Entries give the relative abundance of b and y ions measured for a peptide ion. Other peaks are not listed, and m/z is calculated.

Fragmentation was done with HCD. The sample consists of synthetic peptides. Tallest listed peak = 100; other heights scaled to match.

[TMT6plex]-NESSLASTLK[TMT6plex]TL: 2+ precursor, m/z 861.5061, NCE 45
344.213	94	b1
473.256	76	b2
560.288	63	b3
590.407	33	y3
647.320	100	b4
703.492	11	y4
760.404	54	b5
804.539	7	y5
831.441	49	b6
891.571	8	y6
918.473	23	b7
962.608	7	y7
1019.521	8	b8
1132.605	3	b9

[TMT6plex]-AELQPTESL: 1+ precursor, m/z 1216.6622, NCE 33
219.134	2	y2
301.207	18	b1
348.177	1	y3
430.250	58	b2
543.334	56	b3
546.277	13	y5
671.393	100	b4
674.336	1	y6
768.445	2	b5
869.493	3	b6
998.536	4	b7
1085.568	1	b8

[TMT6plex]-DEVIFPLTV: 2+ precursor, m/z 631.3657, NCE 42
118.086	5	y1
219.134	24	y2
345.197	12	b1
429.271	2	y4
474.240	61	b2
573.308	100	b3
686.392	90	b4
833.461	35	b5

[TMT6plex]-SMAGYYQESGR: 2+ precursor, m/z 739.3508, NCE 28
175.119	1	y1
232.140	1	y2
317.202	1	b1
319.172	1	y3
448.243	1	b2
519.280	1	b3
739.337	100	y6
902.428	1	b6
959.422	1	y8
1030.487	1	b7
1159.529	1	b8
1161.499	1	y10
1246.561	1	b9
1303.583	1	b10

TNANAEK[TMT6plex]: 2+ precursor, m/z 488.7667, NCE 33
216.098	97	b2
287.135	29	b3
376.276	100	y1
472.215	9	b5
505.318	83	y2
576.355	70	y3
690.398	75	y4
761.435	46	y5

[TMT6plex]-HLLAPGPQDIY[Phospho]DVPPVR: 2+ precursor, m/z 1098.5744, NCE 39
175.119	19	y1
367.229	100	b1
371.240	6	y3
468.293	73	y4
480.313	91	b2
567.361	95	y5
579.827	3	b9 2+
593.397	79	b3
664.434	55	b4
682.388	3	y6
818.509	4	b6
925.418	2	y7
1038.502	13	y8
1153.529	2	y9
1158.647	2	b9
1378.640	2	y11
1532.714	5	y13

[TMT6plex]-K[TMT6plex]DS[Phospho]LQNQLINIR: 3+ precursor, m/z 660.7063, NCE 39
175.119	57	y1
288.203	9	y2
294.218	7	b1 2+
351.731	100	b2 2+
402.246	16	y3
435.230	3	b3 2+
515.330	20	y4
555.802	5	b5 2+
587.428	3	b1
612.823	5	b6 2+
676.852	7	b7 2+
702.455	5	b2
733.394	4	b8 2+
756.473	11	y6
870.516	18	y7
998.574	8	y8
1111.658	6	y9

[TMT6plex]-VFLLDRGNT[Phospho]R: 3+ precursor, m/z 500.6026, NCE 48
175.119	32	y1
329.239	97	b1
476.307	100	b2
487.305	3	b6 2+
572.837	2	b8 2+
589.391	31	b3
702.475	4	b4
817.502	4	b5

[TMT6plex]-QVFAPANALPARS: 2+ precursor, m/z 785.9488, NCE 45
106.050	1	y1
262.151	5	y2
333.188	2	y3
358.229	100	b1
430.241	18	y4
457.297	48	b2
543.325	7	y5
604.366	43	b3
614.362	3	y6
675.403	46	b4
728.405	3	y7
772.456	2	b5
799.442	3	y8
843.493	8	b6
896.495	10	y9
957.536	7	b7
967.532	5	y10
1028.573	5	b8
1114.600	7	y11
1213.669	3	y12

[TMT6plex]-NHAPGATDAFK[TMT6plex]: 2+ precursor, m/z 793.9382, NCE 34
344.213	28	b1
376.276	18	y1
481.272	54	b2
518.287	4	y8 2+
523.344	8	y2
552.309	87	b3
553.806	2	y9 2+
594.381	37	y3
622.335	4	y10 2+
649.362	2	b4
706.383	3	b5
709.408	5	y4
777.421	2	b6
810.456	7	y5
938.514	7	y7
993.495	14	b8
1035.567	100	y8
1064.532	2	b9
1106.604	17	y9
1211.601	3	b10
1243.663	5	y10

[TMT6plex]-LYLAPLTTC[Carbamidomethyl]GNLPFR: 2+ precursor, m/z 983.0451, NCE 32
175.119	15	y1
343.254	71	b1
419.240	12	y3
506.318	56	b2
532.324	4	y4
619.402	67	b3
638.329	4	y11 2+
690.439	88	b4
703.389	3	y6
787.492	2	b5
863.419	4	y7
900.576	7	b6
964.467	7	y8
1001.623	5	b7
1065.515	8	y9
1102.671	2	b8
1178.599	3	y10
1262.702	1	b9
1275.651	100	y11
1346.688	43	y12
1433.766	6	b11
1459.773	23	y13
1546.850	6	b12
1622.836	34	y14

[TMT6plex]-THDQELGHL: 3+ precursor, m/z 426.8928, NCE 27
132.102	20	y1
234.642	49	b2 2+
269.161	20	y2
292.156	61	b3 2+
326.182	27	y3
331.218	12	b1
356.185	71	b4 2+
420.706	90	b5 2+
439.266	29	y4
468.277	27	b2
477.248	17	b6 2+
505.759	100	b7 2+
568.309	21	y5
574.288	20	b8 2+
583.304	42	b3
811.394	11	y7
1010.510	19	b7